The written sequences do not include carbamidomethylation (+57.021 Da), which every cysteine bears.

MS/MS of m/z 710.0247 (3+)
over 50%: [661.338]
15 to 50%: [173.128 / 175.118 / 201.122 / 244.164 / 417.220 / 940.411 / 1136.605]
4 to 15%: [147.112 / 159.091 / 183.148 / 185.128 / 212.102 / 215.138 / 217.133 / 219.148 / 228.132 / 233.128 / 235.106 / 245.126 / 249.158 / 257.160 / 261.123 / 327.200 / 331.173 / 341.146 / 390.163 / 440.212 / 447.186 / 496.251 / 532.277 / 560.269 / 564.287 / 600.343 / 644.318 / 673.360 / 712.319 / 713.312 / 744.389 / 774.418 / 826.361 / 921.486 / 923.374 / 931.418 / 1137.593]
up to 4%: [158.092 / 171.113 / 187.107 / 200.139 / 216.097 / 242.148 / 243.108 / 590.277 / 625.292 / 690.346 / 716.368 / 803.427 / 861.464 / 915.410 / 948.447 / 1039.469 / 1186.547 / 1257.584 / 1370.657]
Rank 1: LYPNEVASDFAFLPFGGGAR
Match probability: 90%
Chemical formula: C100H142N24O28 | Theoretical neutral mass: 2127.0425 Da | Precursor mass error: +4.6 ppm | Share of listed intensity explained: 39% | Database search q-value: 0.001 | Order not fixed by the main ion series: L1-V6, A7-A11, G16-A19
Interpreted peaks: 158.092: y1-NH3; 175.118: y1; 243.108: internal-GGGA; 249.158: a2; 331.173: y7 2+; 341.146: internal-PNE; 417.220: y5; 440.212: internal-PNEV; 564.287: y6; 644.318: y7-NH3; 661.338: y7; 716.368: b6; 774.418: y8; 921.486: y9

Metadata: The sample under study is from Phaeodactylum tricornutum. Sample details: material: cells. Proteins were digested with trypsin. Measurements were performed with Q Exactive Plus as the instrument.